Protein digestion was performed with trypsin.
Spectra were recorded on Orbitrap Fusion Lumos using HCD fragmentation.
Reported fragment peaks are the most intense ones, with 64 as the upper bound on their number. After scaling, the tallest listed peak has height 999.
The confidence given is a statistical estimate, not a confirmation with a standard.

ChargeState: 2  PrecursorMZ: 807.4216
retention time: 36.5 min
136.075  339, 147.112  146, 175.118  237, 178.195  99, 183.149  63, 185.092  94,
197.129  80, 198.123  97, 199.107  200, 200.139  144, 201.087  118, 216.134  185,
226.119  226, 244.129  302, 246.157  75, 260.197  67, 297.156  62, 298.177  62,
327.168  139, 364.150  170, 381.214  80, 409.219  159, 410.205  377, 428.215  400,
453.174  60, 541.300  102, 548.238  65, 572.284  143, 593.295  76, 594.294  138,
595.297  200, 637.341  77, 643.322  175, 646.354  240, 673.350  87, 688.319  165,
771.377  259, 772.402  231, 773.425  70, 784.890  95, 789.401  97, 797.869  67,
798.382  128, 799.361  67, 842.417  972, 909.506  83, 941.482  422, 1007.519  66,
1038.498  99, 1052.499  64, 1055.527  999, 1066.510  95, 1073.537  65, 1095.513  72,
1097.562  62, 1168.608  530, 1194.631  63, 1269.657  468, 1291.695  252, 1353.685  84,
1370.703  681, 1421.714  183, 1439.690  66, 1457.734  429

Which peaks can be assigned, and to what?
* 175.12 = y1+
* 246.16 = y2+
* 409.22 = y3+
* 572.28 = y4+
* 643.32 = y5+
* 771.38 = y6+
* 842.42 = y7+
* 941.48 = y8+
* 1055.53 = y9+
* 1168.61 = y10+
* 1269.66 = y11+
* 1370.70 = y12+
* 1457.73 = y13+
* 244.13 = b2+
* 673.35 = b6+
* 1038.50 = y9-NH3+
* 1353.69 = y12-NH3+
* 226.12 = b2-H2O+
* 327.17 = b3-H2O+
* 428.22 = b4-H2O+
* 541.30 = b5-H2O+
* 1421.71 = b13-H2O+
* 216.13 = a2+
* 136.08 = imm Y

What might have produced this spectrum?
[Carbamidomethyl]-VSTTLNVAQAYYAR
Conf.: probable, 85%

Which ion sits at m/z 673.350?
The annotation at m/z 673.350 is b6+, which stands for the first 6 residues (VSTTLN), charge 1+.

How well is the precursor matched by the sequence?
The expected m/z is 807.4177, making the error +4.8 ppm.

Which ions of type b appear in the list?
b2 and b6.

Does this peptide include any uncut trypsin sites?
Count: 0.